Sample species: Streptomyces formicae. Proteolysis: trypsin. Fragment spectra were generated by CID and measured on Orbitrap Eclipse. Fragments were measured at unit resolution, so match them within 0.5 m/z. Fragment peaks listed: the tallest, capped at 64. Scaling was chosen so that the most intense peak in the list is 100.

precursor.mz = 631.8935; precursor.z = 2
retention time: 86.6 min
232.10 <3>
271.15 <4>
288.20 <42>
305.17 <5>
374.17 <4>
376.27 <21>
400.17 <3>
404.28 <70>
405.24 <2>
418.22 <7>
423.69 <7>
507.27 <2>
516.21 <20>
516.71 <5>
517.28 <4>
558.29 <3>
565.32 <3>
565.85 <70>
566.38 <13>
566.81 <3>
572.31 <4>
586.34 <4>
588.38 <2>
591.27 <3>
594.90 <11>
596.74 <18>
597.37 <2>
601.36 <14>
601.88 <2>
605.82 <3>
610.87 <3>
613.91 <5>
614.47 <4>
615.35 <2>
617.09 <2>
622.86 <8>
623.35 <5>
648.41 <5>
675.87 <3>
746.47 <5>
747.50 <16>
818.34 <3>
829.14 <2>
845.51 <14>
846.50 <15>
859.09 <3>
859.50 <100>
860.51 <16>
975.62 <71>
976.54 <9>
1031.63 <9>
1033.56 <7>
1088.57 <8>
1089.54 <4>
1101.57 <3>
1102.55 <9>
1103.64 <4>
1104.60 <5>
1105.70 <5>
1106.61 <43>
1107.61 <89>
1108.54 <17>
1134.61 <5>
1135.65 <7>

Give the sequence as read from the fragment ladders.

The precursor ion at m/z 631.8935 carries charge 2+, so its neutral mass is 1261.772 Da.

From the C-terminus, the y series, with water plus one proton (19.018) as its origin:
y2 288.20: +269.18 = a gap that fits L/I + R (order open)
y4 516.21: +228.01 = a gap that fits D + L/I, or E + V, or M + P, or N + N (order open)
y? 859.50: +343.29 = an unresolved gap
From the end of the y ladder to the whole peptide (MH+): 403.28 = V with the terminal +304.21

b ions read from the N-terminal end; the starting point is a proton (1.007):
b1 404.28: +403.27 = V with the terminal +304.21
b3 648.41: +244.13 = a gap that fits D + E, or F + P, or L/I + M, or M(+15.99) + P (order open)
b4 747.50: +99.09 = V
b5 846.50: +99.00 = V
b6 975.62: +129.12 = E
b7 1088.57: +112.95 = L/I
(MH+ - H2O) less the final b ion: 156.20 = R

These steps get as far as (tmtpro)-V<244.13>VVELR, leaving the gaps open. L = Leu or Ile.

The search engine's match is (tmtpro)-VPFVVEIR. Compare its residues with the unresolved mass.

- PF: calculated 244.121, observed 244.13
Total: 1261.772 Da calculated, 1261.772 Da from the precursor.

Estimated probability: 99%
What each peak is: 288.20 y2 | 516.21 y4 | 859.50 y7 | 404.28 b1 | 648.41 b3 | 747.50 b4 | 846.50 b5 | 975.62 b6 | 1088.57 b7 | 271.15 y2-NH3 | 400.17 y3-NH3 | 597.37 y5-H2O | 376.27 a1 | 622.86 precursor-H2O(2+) | 405.24 b1 13C | 860.51 y7 13C | 976.54 b6 13C | 1089.54 b7 13C